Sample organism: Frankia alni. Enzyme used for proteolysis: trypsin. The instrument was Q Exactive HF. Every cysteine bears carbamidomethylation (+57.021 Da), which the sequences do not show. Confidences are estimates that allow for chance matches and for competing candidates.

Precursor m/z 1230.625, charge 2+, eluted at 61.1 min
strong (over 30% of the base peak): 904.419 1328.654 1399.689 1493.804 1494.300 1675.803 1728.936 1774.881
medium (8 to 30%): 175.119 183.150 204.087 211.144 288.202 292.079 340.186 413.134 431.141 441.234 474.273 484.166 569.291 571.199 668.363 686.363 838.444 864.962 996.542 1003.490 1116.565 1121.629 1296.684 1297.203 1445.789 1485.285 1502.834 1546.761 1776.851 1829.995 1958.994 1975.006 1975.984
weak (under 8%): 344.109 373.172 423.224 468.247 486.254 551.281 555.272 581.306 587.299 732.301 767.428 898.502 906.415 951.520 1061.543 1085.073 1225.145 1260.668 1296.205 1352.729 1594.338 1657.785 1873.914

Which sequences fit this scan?
MCPIETPEGPNIGLIGSLSTFAR (0.90)

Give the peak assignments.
{"175.12": "y1+", "292.08": "b2+", "340.19": "int. PIE", "441.23": "int. PIET", "581.31": "y5+", "732.30": "b6+", "838.44": "y8+", "864.96": "y17++", "951.52": "y9+", "1085.07": "y21++", "1121.63": "y11+", "1445.79": "y14+", "1502.83": "y15+", "1728.94": "y17+", "1830.00": "y18+", "1958.99": "y19+"}

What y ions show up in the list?
y1, y5, y8, y9, y11, y14, y15, y17, y18, y19 and y21.

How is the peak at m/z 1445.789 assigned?
Peak m/z 1445.789 -> y14+: the last 14 residues (PNIGLIGSLSTFAR), charge 1+.

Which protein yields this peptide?
DNA-directed RNA polymerase subunit beta (rpoB, Q0RRT0), residues 449 to 471.

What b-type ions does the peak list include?
b2 and b6.